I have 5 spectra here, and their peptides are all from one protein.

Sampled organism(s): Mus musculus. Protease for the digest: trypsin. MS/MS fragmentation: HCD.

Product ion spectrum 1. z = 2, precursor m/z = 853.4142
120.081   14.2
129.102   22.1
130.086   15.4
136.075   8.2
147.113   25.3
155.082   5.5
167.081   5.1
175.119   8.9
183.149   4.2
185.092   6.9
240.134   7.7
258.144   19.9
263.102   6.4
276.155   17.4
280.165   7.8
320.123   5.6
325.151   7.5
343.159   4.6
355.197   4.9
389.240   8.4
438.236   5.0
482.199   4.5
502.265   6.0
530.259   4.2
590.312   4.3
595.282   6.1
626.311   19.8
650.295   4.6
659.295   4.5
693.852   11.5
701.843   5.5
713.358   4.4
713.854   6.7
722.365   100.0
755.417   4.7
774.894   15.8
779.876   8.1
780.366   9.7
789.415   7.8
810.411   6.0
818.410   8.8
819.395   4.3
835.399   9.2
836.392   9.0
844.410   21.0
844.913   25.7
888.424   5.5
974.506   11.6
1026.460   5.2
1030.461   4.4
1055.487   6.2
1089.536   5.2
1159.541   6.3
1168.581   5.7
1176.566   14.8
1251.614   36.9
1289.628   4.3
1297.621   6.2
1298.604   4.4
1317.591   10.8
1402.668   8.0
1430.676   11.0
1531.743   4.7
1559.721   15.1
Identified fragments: {"y1": 147.113, "y2": 276.155, "y3": 389.240, "y5": 590.312, "y7": 818.410, "y8": 974.506, "y9": 1089.536, "y10": 1176.566, "y11": 1289.628, "y12++": 693.852, "y13++": 722.365, "y14++": 779.876, "b2": 263.102, "b3": 320.123, "b5": 530.259, "b8": 888.424, "b12": 1317.591, "b12++": 659.295, "b13": 1430.676, "b14": 1559.721, "b14++": 780.366, "y1-H2O": 129.102, "y1-NH3": 130.086, "y2-H2O": 258.144, "y10-NH3": 1159.541, "y13-H2O++": 713.358, "y13-NH3++": 713.854, "b12-H2O++": 650.295, "a5": 502.265, "a13": 1402.668, "prec-H2O++": 844.410, "prec-NH3++": 844.913, "int(GP)": 155.082, "int(GPIS)": 355.197, "immonium F": 120.081}
Call: FDGPISDRPMSNLEK 99%

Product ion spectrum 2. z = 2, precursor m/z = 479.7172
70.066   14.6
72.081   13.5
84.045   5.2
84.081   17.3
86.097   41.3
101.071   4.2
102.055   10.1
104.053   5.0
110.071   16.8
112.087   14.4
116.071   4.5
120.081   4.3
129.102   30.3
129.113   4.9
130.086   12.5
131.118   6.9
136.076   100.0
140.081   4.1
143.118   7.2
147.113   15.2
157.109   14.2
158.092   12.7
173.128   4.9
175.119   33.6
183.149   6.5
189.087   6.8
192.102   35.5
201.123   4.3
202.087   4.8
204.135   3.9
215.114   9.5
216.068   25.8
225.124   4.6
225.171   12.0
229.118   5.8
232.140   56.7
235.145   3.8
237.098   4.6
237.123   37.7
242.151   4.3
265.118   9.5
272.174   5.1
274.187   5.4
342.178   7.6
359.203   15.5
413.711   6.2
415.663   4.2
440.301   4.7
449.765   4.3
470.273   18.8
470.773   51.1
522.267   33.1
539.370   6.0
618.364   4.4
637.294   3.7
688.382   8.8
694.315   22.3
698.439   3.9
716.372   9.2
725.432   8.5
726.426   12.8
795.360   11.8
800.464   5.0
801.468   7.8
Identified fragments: {"y1": 175.119, "y3": 359.203, "y4": 522.267, "y5": 637.294, "y6": 694.315, "y7": 795.360, "b2": 265.118, "y1-H2O": 157.109, "y1-NH3": 158.092, "y3-NH3": 342.178, "a2": 237.123, "immonium P": 70.066, "immonium R-NH3": 112.087, "immonium R": 129.113, "immonium Y": 136.076}
Call: YTGDYPSR 99%

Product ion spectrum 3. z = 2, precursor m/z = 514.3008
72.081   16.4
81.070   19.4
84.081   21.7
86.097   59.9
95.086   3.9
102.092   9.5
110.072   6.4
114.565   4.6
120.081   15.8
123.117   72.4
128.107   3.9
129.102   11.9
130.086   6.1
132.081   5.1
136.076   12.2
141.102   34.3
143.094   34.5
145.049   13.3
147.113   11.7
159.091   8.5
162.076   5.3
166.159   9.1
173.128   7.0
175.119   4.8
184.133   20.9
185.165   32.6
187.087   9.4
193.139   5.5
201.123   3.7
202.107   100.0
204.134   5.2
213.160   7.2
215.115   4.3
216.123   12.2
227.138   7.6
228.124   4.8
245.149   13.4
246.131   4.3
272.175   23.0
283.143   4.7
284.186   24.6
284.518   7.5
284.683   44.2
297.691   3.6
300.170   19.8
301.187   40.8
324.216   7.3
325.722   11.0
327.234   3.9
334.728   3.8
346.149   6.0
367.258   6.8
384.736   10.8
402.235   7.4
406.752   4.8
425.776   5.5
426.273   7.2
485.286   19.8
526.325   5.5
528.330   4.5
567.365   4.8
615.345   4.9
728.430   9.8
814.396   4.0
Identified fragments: {"y1": 147.113, "y2": 204.134, "y3": 301.187, "y4": 402.235, "y6": 615.345, "y7": 728.430, "b2": 300.170, "y1-H2O": 129.102, "y1-NH3": 130.086, "a2": 272.175, "immonium V": 72.081, "immonium K-NH3": 84.081, "immonium L/I": 86.097, "immonium W": 159.091}
Call: LWLNVTPGK 99%

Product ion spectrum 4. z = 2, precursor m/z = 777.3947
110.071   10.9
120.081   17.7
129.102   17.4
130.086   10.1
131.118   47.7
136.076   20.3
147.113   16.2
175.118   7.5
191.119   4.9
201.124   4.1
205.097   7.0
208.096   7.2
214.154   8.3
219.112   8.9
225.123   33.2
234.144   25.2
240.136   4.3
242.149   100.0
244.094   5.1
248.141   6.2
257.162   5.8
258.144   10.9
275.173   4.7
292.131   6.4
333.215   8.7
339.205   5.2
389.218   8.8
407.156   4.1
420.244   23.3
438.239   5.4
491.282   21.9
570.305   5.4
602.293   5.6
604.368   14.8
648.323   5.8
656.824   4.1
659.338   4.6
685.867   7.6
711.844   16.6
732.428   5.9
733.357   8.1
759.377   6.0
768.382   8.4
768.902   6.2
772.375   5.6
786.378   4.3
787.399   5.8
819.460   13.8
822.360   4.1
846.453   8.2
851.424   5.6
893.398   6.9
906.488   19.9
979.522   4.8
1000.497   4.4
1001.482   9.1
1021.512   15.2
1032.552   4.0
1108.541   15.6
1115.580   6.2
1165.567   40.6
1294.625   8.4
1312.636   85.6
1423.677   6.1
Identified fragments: {"y1": 147.113, "y2": 234.144, "y3": 333.215, "y4": 420.244, "y5": 491.282, "y6": 604.368, "y7": 732.428, "y8": 819.460, "y9": 906.488, "y10": 1021.512, "y11": 1108.541, "y12": 1165.567, "y13": 1312.636, "y13++": 656.824, "b2": 242.149, "b3": 389.218, "b8": 822.360, "y1-H2O": 129.102, "y1-NH3": 130.086, "y13-H2O": 1294.625, "y14-NH3": 1423.677, "y14-H2O++": 711.844, "b2-NH3": 225.123, "a2": 214.154, "prec-H2O++": 768.382, "int(FG)": 205.097, "int(ASV-H2O)": 240.136, "int(ASV)": 258.144, "int(FGS)": 292.131, "int(FGSD)": 407.156, "immonium F": 120.081}
Call: IQFGSDSSQLASVSK 99%

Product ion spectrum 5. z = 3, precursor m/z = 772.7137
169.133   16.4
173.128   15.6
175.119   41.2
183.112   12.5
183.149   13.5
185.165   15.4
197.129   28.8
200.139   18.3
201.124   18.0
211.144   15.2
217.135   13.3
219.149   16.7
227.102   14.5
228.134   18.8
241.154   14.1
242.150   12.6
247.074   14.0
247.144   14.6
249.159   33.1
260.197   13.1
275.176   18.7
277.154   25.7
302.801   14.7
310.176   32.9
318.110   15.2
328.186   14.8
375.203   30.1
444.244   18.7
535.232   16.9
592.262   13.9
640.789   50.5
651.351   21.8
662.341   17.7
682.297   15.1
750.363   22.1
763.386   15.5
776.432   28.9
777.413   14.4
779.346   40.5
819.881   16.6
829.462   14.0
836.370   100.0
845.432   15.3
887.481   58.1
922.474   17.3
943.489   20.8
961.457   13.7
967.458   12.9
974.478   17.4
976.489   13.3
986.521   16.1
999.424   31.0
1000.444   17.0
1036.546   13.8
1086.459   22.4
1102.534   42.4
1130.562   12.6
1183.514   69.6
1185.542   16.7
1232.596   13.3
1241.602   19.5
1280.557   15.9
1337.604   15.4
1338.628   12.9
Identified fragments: {"y1": 175.119, "y3": 375.203, "y4": 535.232, "y5": 682.297, "y6": 779.346, "y7": 836.370, "y8": 999.424, "y9": 1086.459, "y10": 1183.514, "y10++": 592.262, "y11": 1280.557, "y11++": 640.789, "y12": 1337.604, "b2": 277.154, "b5": 651.351, "b9": 1036.546, "a2": 249.159}
Call: YLLNFISQGPPSYGPFC[Carbamidomethyl]AER 90%

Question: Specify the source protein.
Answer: Unconventional myosin-VIIb (Myo7b, Q99MZ6).